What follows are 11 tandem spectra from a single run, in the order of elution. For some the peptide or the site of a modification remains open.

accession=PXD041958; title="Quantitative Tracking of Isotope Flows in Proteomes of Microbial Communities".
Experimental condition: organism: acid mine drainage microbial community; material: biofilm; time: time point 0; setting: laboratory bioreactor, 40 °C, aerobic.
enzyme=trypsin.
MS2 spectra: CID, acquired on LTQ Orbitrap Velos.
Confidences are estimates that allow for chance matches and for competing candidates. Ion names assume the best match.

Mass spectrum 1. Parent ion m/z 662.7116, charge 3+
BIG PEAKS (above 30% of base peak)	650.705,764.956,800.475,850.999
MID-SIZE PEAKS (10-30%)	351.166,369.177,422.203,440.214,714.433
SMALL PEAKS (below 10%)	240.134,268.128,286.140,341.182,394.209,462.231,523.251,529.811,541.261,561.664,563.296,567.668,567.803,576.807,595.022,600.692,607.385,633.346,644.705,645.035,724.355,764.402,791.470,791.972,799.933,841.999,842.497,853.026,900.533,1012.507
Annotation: 607.39 -> y10(2+) | 714.43 -> y12(2+) +DV | 764.96 -> y13(2+) +T | 800.48 -> y14(2+) +A | 851.00 -> y15(2+) +T | 567.67 -> y15(3+) | 900.53 -> y16(2+) +V | 600.69 -> y16(3+) | 286.14 -> b3 +EGV | 791.47 -> y14-H2O(2+) | 842.00 -> y15-H2O(2+) | 268.13 -> b3-H2O | 369.18 -> b4-H2O | 440.21 -> b5-H2O | 541.26 -> b6-H2O | 791.97 -> y14-H2O(2+) iso1 | 842.50 -> y15-H2O(2+) iso1
Best candidate: EGVTATDVVLTLTELLRR - probable
Modifications: none
Formula: C86H152N24O29
Share of listed intensity explained: 58%

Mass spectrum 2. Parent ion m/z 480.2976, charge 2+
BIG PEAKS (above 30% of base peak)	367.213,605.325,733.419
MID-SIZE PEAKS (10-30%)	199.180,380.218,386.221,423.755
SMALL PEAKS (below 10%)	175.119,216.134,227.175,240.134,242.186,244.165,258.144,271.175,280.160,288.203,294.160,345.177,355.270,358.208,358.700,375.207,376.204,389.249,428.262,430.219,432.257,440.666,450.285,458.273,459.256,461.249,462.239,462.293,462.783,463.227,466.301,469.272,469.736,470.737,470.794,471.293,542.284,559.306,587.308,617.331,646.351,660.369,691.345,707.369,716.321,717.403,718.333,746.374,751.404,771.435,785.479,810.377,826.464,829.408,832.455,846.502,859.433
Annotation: 175.12 -> y1 +R | 288.20 -> y2 +I | 389.25 -> y3 +T | 605.33 -> y5 +ES | 733.42 -> y6 +K | 367.21 -> y6(2+) | 846.50 -> y7 +L | 423.76 -> y7(2+) | 227.18 -> b2 +IL | 355.27 -> b3 +K | 785.48 -> b7 | 271.18 -> y2-NH3 | 458.27 -> y4-H2O | 459.26 -> y4-NH3 | 587.31 -> y5-H2O | 294.16 -> y5-H2O(2+) | 358.21 -> y6-H2O(2+) | 358.70 -> y6-NH3(2+) | 466.30 -> b4-H2O | 199.18 -> a2 | 471.29 -> precursor-H2O(2+) | 240.13 -> int(KE-H2O) | 242.19 -> int(LK) | 258.14 -> int(KE) | 345.18 -> int(KES)
Best candidate: ILKESTIR - probable
Modifications: none
Formula: C42H78N12O13
Share of listed intensity explained: 69%

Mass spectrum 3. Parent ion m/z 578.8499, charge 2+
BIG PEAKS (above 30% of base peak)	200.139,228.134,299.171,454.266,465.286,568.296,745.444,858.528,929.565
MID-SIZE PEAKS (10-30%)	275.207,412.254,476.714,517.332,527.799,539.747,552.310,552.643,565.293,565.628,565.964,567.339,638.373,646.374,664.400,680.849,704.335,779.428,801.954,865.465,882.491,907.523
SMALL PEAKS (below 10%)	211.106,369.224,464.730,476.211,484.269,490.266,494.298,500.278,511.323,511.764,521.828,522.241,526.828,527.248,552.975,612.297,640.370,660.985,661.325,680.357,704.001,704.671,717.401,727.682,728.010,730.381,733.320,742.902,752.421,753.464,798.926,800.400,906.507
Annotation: no assignments
Best candidate: unknown

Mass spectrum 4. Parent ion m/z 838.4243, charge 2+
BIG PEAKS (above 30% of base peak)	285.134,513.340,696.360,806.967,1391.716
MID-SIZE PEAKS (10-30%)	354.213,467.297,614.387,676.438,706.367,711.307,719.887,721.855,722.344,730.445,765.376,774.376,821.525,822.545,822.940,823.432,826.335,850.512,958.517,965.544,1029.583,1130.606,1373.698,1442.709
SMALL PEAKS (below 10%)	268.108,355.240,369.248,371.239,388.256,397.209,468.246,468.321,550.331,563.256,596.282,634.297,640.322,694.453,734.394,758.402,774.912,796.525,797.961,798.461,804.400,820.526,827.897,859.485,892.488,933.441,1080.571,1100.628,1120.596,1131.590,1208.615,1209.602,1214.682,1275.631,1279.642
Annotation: no assignments
Best candidate: unassigned

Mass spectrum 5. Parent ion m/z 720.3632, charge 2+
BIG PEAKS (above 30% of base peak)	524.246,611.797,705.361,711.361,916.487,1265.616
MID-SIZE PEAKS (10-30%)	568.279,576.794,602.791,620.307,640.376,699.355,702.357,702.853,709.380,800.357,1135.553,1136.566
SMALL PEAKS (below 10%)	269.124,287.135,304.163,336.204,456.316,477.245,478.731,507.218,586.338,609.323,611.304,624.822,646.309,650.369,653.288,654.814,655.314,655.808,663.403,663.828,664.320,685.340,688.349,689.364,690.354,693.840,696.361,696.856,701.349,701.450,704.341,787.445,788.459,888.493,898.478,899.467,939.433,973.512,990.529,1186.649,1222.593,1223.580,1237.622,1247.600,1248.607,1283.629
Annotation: 304.16 -> y2 +ER | 524.25 -> y4 +GY | 653.29 -> y5 +E | 800.36 -> y6 +F | 478.73 -> y7(2+) +R | 576.79 -> y9(2+) +PV | 620.31 -> y10(2+) +S | 663.83 -> y11(2+) +S | 640.38 -> b6 | 787.45 -> b7 +F | 916.49 -> b8 +E | 973.51 -> b9 +G | 1136.57 -> b10 +Y | 1265.62 -> b11 +E | 287.14 -> y2-NH3 | 507.22 -> y4-NH3 | 939.43 -> y7-NH3 | 1135.55 -> y9-NH3 | 568.28 -> y9-NH3(2+) | 1222.59 -> y10-NH3 | 611.30 -> y10-H2O(2+) | 611.80 -> y10-NH3(2+) | 654.81 -> y11-H2O(2+) | 655.31 -> y11-NH3(2+) | 898.48 -> b8-H2O | 899.47 -> b8-NH3 | 1247.60 -> b11-H2O | 888.49 -> a8 | 1237.62 -> a11 | 711.36 -> precursor-H2O(2+)
Best candidate: LSSPVRFEGYER - probable
Modifications: none
Formula: C64H98N18O20
Share of listed intensity explained: 69%

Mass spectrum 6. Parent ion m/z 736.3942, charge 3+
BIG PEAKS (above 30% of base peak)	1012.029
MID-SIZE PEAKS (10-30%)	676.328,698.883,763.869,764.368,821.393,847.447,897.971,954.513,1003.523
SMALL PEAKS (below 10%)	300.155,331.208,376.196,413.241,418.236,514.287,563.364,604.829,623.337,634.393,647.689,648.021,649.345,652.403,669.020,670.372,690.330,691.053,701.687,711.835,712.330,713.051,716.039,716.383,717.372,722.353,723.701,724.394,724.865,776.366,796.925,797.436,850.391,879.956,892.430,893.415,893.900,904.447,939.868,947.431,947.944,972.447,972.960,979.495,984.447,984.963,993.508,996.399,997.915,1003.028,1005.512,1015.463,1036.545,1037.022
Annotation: 796.93 -> y13(2+) | 847.45 -> y14(2+) +T | 897.97 -> y15(2+) +T | 954.51 -> y16(2+) +L | 1012.03 -> y17(2+) +D | 300.16 -> b3 +AID | 413.24 -> b4 +L | 514.29 -> b5 +T | 1003.03 -> y17-H2O(2+) | 1003.52 -> y17-NH3(2+)
Best candidate: AIDLTTNEILWGSQYQVKK - probable
Modifications: none
Formula: C100H159N25O31
Share of listed intensity explained: 44%

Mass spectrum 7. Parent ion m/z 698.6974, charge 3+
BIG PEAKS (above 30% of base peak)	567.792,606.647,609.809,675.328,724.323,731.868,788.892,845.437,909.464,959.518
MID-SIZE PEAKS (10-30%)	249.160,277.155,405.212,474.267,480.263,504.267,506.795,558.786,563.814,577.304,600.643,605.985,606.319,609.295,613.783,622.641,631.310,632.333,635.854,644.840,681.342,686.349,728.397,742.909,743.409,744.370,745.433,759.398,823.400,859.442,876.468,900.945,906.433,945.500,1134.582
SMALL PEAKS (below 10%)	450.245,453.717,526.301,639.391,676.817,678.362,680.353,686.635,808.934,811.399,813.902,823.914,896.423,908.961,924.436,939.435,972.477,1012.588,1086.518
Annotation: 906.43 -> y7 | 453.72 -> y7(2+) | 609.81 -> y10(2+) +PSK | 675.33 -> y11(2+) +M | 731.87 -> y12(2+) +I | 788.89 -> y13(2+) +N | 845.44 -> y14(2+) +L | 909.46 -> y15(2+) +Q | 606.65 -> y15(3+) | 277.16 -> b2 +YL | 405.21 -> b3 +Q | 632.33 -> b5 +LN | 745.43 -> b6 +I | 876.47 -> b7 +M | 900.95 -> y15-NH3(2+) | 728.40 -> b6-NH3 | 859.44 -> b7-NH3 | 249.16 -> a2
Best candidate: YLQLNIMPSKPEDYLNR - probable
Modifications: none
Formula: C94H148N24O28S
Share of listed intensity explained: 49%

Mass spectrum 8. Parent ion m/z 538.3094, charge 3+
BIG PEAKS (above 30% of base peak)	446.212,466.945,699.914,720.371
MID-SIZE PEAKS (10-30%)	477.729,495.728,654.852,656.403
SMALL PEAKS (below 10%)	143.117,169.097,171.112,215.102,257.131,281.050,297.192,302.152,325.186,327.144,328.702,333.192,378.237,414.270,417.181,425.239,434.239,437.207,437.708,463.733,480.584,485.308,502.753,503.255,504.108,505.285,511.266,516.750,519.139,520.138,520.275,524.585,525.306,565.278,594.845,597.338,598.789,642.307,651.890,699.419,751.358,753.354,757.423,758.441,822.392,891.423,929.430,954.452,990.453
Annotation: 594.85 -> y10(2+) | 699.91 -> y12(2+) +PL | 466.95 -> y12(3+) | 757.42 -> y13(2+) +D | 505.29 -> y13(3+) | 215.10 -> b2 +VD | 425.24 -> b4 +PL
Best candidate: VDPLGVVIFRENVR - possible

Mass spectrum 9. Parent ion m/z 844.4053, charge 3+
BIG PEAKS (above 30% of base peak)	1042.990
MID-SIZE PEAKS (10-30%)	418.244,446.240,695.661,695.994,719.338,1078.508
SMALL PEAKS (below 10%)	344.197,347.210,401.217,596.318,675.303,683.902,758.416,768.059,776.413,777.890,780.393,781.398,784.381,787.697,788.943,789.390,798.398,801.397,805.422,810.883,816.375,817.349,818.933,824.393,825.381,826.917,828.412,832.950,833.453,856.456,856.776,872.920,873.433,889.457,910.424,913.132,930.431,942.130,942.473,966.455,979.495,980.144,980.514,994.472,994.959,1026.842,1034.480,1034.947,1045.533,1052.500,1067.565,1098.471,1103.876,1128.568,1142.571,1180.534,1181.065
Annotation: no assignments
Best candidate: no reliable match

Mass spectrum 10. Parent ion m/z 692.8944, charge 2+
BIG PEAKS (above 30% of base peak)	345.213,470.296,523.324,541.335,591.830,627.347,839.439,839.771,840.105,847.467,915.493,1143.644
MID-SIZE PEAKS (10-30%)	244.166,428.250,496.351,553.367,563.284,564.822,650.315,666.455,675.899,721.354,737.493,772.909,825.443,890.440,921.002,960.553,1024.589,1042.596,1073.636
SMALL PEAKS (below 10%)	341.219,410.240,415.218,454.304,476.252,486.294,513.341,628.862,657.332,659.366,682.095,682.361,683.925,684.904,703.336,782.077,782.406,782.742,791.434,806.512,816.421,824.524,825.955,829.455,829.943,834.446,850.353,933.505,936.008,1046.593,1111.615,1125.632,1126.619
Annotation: no assignments
Best candidate: unassigned

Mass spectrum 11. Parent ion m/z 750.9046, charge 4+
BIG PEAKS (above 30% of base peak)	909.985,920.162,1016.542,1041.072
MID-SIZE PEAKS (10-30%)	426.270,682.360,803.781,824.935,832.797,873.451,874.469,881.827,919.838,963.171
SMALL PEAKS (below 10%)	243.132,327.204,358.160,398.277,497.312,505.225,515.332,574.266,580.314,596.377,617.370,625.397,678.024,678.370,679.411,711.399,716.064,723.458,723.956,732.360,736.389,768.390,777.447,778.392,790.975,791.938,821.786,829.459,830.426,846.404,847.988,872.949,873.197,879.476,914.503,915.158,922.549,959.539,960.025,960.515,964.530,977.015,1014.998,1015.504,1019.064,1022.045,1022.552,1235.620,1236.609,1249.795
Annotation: no assignments
Best candidate: unknown